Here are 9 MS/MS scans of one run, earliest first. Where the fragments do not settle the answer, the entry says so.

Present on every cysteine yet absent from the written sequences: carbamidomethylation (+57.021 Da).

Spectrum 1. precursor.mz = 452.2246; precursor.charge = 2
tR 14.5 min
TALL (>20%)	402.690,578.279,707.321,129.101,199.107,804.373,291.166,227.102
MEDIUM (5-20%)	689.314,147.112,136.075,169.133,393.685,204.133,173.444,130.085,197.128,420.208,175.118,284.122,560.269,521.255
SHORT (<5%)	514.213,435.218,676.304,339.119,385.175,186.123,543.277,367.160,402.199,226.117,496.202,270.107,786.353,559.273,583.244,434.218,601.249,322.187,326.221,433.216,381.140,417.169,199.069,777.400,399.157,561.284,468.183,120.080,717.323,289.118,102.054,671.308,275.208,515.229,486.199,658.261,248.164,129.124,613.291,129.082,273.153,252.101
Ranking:
1) VPEGTESGK - firm, 99%
Calculated mass: 902.4345 Da
Precursor mass error: +0.1 ppm
Backbone bonds with an ion: 8 of 8
Matched peaks:
- immonium E, 102.054
- y1-H2O, 129.101
- y1-NH3, 130.085
- y1, 147.112
- a2, 169.133
- y2-H2O, 186.123
- b2, 197.128
- internal PE-CO, 199.107
- y2, 204.133
- internal PE, 227.102
- y3-H2O, 273.153
- internal PEG, 284.122
- y3, 291.166
- internal PEGT, 385.175
- y8-H2O++, 393.685
- y4-H2O, 402.199
- y8++, 402.690
- y4, 420.208
- internal PEGTE, 514.213
- y5, 521.255
- y6-H2O, 560.269
- y6, 578.279
- internal PEGTES, 601.249
- b6, 613.291
- y7-H2O, 689.314
- y7, 707.321
- y8-H2O, 786.353
- y8, 804.373

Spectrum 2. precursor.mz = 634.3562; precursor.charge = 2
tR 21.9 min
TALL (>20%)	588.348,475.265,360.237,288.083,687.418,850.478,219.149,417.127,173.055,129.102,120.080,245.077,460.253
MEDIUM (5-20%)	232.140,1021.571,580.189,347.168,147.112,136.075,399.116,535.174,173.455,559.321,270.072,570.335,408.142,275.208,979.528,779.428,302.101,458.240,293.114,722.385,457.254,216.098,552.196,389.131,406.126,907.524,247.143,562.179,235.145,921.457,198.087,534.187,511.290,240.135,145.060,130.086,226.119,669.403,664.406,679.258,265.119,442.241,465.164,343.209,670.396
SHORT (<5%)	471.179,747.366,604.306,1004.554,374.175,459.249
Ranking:
1) FVNKDLFEKK - good, 90%
Calculated mass: 1266.6972 Da
Precursor mass error: +0.5 ppm
Backbone bonds with an ion: 6 of 9
Matched peaks:
- immonium F, 120.080
- y1-H2O, 129.102
- y1-NH3, 130.086
- y1, 147.112
- a2, 219.149
- b2, 247.143
- y2, 275.208
- y8++, 511.290
- b5, 604.306
- y5, 664.406
- y6, 779.428
- y7, 907.524
- y8-NH3, 1004.554
- y8, 1021.571

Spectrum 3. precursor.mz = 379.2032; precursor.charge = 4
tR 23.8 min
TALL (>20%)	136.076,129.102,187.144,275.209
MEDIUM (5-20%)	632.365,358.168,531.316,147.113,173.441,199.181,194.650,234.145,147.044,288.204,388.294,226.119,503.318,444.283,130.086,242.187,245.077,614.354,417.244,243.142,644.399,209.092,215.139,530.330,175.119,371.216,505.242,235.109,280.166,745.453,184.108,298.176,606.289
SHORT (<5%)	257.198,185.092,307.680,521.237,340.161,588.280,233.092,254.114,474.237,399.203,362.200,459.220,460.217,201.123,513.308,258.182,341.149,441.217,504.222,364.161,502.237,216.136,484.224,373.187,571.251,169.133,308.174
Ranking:
1) YNKDFTIEDLKK - firm, 99%
Calculated mass: 1512.7824 Da
Precursor mass error: +0.8 ppm
Backbone bonds with an ion: 7 of 11
Matched peaks:
- y1-H2O, 129.102
- y1-NH3, 130.086
- immonium Y, 136.076
- y1, 147.113
- y3++, 194.650
- y2-H2O, 257.198
- y2-NH3, 258.182
- y2, 275.209
- y5-H2O++, 307.680
- y5-NH3++, 308.174
- y3, 388.294
- y4, 503.318
- internal NKDF, 505.242
- b4, 521.237
- y5-H2O, 614.354
- y5, 632.365
- y6, 745.453

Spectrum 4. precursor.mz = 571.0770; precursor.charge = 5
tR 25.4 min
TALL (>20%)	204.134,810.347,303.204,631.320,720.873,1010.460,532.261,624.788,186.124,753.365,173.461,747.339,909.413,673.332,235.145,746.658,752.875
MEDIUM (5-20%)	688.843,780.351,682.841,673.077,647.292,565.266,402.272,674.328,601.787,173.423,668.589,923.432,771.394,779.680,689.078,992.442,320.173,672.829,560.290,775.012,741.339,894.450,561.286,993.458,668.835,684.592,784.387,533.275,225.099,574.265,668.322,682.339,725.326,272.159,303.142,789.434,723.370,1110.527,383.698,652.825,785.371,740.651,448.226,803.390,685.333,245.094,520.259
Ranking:
1) VYRPDYDISHTPM[+15.9949]FHQM[+15.9949]EGLVVGK - good, 90%
Calculated mass: 2850.3469 Da
Precursor mass error: +0.6 ppm
Backbone bonds with an ion: 8 of 23
Matched peaks:
- y2-H2O, 186.124
- y2, 204.134
- a2, 235.145
- y3, 303.204
- y4, 402.272
- b5, 631.320
- b11++, 674.328
- y13-CH4SO++, 720.873
- y13++, 752.875
- y14-CH4SO++, 771.394
- b19+++, 779.680
- y14++, 803.390
- b7, 909.413
- b16-H2O++, 993.458

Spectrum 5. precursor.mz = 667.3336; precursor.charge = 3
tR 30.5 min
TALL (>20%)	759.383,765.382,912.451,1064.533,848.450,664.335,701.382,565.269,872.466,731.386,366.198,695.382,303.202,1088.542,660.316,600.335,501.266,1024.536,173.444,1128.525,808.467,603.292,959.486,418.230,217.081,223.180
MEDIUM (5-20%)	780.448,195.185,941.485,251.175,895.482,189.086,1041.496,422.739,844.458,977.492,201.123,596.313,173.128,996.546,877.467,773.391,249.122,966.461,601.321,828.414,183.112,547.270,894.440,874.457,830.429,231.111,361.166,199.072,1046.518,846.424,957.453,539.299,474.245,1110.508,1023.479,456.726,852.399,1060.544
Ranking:
1) GM[+15.9949]RIEGVLSEFTVM[+15.9949]DGVK - firm, 99%
Calculated mass: 1998.9754 Da
Precursor mass error: +1.8 ppm
Backbone bonds with an ion: 13 of 17
Matched peaks:
- internal LS-CO, 173.128
- internal LS-H2O, 183.112
- internal SE-CO, 189.086
- internal SE-H2O, 199.072
- internal LS, 201.123
- internal SE, 217.081
- internal FT-H2O, 231.111
- internal FT, 249.122
- y3, 303.202
- b3, 361.166
- y4, 418.230
- y8++, 456.726
- b4, 474.245
- y5-CH4SO, 501.266
- y5, 565.269
- b6-CH4SO, 596.313
- y6-CH4SO, 600.335
- b5, 603.292
- b6, 660.316
- y6, 664.335
- b7-CH4SO, 695.382
- y7-CH4SO, 701.382
- a7, 731.386
- b7, 759.383
- y7, 765.382
- b8-CH4SO, 808.467
- y8-CH4SO, 848.450
- b8, 872.466
- y8-H2O, 894.440
- y8, 912.451
- b9-H2O, 941.485
- y9-CH4SO, 977.492
- y9-H2O, 1023.479
- b10-CH4SO, 1024.536
- y9, 1041.496
- a10, 1060.544
- y10-CH4SO, 1064.533
- b10, 1088.542
- y10-H2O, 1110.508
- y10, 1128.525

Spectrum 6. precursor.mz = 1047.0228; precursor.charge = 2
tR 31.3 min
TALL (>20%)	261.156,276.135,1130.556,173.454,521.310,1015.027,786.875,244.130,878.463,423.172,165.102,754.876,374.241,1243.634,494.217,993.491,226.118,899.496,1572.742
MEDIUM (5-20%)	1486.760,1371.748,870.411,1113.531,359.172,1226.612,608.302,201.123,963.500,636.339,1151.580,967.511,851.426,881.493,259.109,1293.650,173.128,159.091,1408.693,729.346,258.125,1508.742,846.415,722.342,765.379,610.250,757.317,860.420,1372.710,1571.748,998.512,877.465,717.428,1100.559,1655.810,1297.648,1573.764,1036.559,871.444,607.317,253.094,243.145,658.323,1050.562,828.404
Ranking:
1) FQM[+15.9949]ALDKIHDLEDFINK - firm, 99%
Calculated mass: 2092.0299 Da
Precursor mass error: +0.5 ppm
Backbone bonds with an ion: 12 of 16
Matched peaks:
- y2-H2O, 243.145
- y2-NH3, 244.130
- internal HD, 253.094
- b2-H2O, 258.125
- b2-NH3, 259.109
- y2, 261.156
- b2, 276.135
- b3-CH4SO, 359.172
- y3, 374.241
- b3, 423.172
- y4, 521.310
- b10++, 608.302
- y5, 636.339
- b6-CH4SO, 658.323
- y6, 765.379
- b13++, 786.875
- y7, 878.463
- b8-CH4SO, 899.496
- b8, 963.500
- y8, 993.491
- p-CH4SO++, 1015.027
- b9-CH4SO, 1036.559
- b9, 1100.559
- y9-NH3, 1113.531
- y9, 1130.556
- y10-NH3, 1226.612
- y10, 1243.634
- y12, 1486.760
- b13-CH4SO, 1508.742
- b13, 1572.742
- b14-CH4SO, 1655.810

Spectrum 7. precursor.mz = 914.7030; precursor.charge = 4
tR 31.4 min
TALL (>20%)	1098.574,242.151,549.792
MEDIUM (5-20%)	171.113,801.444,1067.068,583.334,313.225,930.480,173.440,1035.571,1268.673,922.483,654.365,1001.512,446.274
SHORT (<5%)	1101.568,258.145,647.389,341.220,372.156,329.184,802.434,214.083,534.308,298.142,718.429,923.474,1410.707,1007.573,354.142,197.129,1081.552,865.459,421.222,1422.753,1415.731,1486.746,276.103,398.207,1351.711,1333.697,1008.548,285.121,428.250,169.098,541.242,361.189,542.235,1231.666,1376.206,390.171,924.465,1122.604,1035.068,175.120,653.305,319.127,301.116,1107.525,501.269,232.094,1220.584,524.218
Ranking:
1) GIAVSSGSACSSDSLQPSHVLLAM[+15.9949]GIPAEYAHGTLR - tentative, 60%
Matched peaks:
- b2, 171.113
- y1, 175.120
- internal SSG-H2O, 214.083
- internal SSG, 232.094
- b3, 242.151
- internal AVS, 258.145
- internal AM[+15.9949]G, 276.103
- internal PAE, 298.142
- a4, 313.225
- internal SSGS, 319.127
- internal SLQ, 329.184
- b4, 341.220
- internal PSHV, 421.222
- b5, 428.250
- y4, 446.274
- internal PSHVL, 534.308
- y5, 583.334
- internal PSHVLL, 647.389
- y6, 654.365

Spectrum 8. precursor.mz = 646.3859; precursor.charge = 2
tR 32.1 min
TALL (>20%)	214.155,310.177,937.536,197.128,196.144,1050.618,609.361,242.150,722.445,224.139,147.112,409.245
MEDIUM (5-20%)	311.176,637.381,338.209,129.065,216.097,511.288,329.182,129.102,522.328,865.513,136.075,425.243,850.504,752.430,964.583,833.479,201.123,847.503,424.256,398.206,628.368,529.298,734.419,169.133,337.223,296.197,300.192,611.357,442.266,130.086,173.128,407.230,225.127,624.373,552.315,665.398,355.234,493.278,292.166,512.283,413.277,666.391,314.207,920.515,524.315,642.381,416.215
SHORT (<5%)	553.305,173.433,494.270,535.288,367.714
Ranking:
1) QILSQLSLVYK - firm, 99%
Calculated mass: 1290.7547 Da
Precursor mass error: +1.9 ppm
Backbone bonds with an ion: 9 of 10
Matched peaks:
- y1-H2O, 129.102
- y1-NH3, 130.086
- immonium Y, 136.075
- y1, 147.112
- internal LS-CO, 173.128
- internal LS, 201.123
- a2, 214.155
- internal SQ, 216.097
- b2-H2O, 224.139
- b2, 242.150
- y2-H2O, 292.166
- internal ILS-H2O, 296.197
- internal SLV, 300.192
- y2, 310.177
- internal ILS, 314.207
- internal LSQ, 329.182
- b3-H2O, 337.223
- b3-NH3, 338.209
- b3, 355.234
- y3, 409.245
- internal LSLV, 413.277
- internal SQLS, 416.215
- b4-H2O, 424.256
- b4-NH3, 425.243
- b4, 442.266
- y4, 522.328
- b5-H2O, 552.315
- y5, 609.361
- p-H2O++, 637.381
- b6-H2O, 665.398
- y6, 722.445
- b7-H2O, 752.430
- y7-NH3, 833.479
- y7, 850.504
- b8-H2O, 865.513
- y8-NH3, 920.515
- y8, 937.536
- b9-H2O, 964.583
- y9, 1050.618

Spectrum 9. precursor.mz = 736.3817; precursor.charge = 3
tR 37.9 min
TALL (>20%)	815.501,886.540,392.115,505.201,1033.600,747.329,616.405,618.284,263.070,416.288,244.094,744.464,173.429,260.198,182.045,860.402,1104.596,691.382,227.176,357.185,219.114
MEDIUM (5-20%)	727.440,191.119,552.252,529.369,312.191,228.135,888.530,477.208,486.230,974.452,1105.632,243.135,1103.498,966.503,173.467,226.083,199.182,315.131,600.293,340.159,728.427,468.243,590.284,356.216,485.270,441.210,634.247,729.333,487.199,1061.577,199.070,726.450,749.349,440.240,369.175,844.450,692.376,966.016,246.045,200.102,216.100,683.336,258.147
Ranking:
1) DM[+15.9949]ELIELNEAFAAQSLGVIK - firm, 99%
Calculated mass: 2206.1191 Da
Precursor mass error: +1.9 ppm
Backbone bonds with an ion: 16 of 19
Matched peaks:
- internal AF-CO, 191.119
- b2-CH4SO, 199.070
- internal LI-CO, 199.182
- internal AQ, 200.102
- internal QS, 216.100
- internal AF, 219.114
- internal NE-H2O, 226.083
- internal LI, 227.176
- internal LN, 228.135
- internal EL, 243.135
- internal NE, 244.094
- internal SLG, 258.147
- y2, 260.198
- b2, 263.070
- internal NEA, 315.131
- b3, 392.115
- y4, 416.288
- b4, 505.201
- y5, 529.369
- a5, 590.284
- y6, 616.405
- b5, 618.284
- y7-H2O, 726.450
- y7-NH3, 727.440
- y7, 744.464
- b6, 747.329
- y8, 815.501
- b7, 860.402
- y9, 886.540
- b8, 974.452
- y10, 1033.600
- b9, 1103.498

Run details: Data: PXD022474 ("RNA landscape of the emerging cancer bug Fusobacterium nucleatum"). The sample was taken from Fusobacterium nucleatum subsp. nucleatum ATCC 23726. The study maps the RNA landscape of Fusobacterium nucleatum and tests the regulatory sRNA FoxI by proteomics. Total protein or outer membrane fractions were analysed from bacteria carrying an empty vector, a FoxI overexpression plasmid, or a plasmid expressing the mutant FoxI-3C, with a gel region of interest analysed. The sample: strain: ATCC 23726. For digestion, trypsin was used. Which instrument and fragmentation? Orbitrap Fusion and HCD.